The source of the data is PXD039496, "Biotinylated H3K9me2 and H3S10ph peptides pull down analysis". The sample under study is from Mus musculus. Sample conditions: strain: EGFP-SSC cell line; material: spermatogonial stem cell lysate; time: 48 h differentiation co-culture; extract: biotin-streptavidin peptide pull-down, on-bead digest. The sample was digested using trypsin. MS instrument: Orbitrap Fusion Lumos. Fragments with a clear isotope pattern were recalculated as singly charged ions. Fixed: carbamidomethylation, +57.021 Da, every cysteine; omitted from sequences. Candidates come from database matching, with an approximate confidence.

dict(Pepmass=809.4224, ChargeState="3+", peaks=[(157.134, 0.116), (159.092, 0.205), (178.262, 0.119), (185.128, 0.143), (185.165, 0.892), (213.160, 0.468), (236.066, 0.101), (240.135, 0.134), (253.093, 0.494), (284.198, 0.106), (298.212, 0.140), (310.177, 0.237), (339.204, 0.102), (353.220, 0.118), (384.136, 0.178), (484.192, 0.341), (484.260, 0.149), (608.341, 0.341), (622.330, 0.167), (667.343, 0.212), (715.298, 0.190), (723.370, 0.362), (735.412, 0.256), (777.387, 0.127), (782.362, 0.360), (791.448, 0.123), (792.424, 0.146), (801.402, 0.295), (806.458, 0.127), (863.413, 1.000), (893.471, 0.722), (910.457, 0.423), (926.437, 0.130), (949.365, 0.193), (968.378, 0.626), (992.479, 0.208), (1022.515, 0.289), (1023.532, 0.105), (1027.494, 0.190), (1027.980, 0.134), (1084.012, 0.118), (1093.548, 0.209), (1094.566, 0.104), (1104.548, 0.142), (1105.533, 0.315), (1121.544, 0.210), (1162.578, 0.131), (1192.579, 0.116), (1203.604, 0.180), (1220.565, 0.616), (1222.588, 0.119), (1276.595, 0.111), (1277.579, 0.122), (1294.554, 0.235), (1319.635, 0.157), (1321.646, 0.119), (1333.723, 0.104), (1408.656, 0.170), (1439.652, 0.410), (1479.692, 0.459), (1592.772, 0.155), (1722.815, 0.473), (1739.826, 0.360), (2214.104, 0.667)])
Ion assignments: y2 +YK 310.177, y5 +GQI 608.341, y6 +D 723.370, y8 +GI 893.471, y9 +E 1022.515, y10 +A 1093.548, y11 +E 1222.588, y13 +GE 1408.656, y14 +A 1479.692, y15 +I 1592.772, y21 2214.104, b2 +LV 213.160, b3 +A 284.198, b13 1333.723, b4-H2O 353.220, a2 185.165
Top hit: LVASVVQHIAGEEAEGIDGQIYK
P(correct): 99%
Close rivals: n/a
PTMs: none | Monoisotopic mass: 2425.2489 Da | Precursor mass error: -1.5 ppm | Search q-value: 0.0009 | Organism: Mus musculus | Observed mass: 2425.245 Da | Residues whose order the peaks leave open: L1-V2, S4-H8, G11-E12, G16-I17, G19-I21, Y22-K23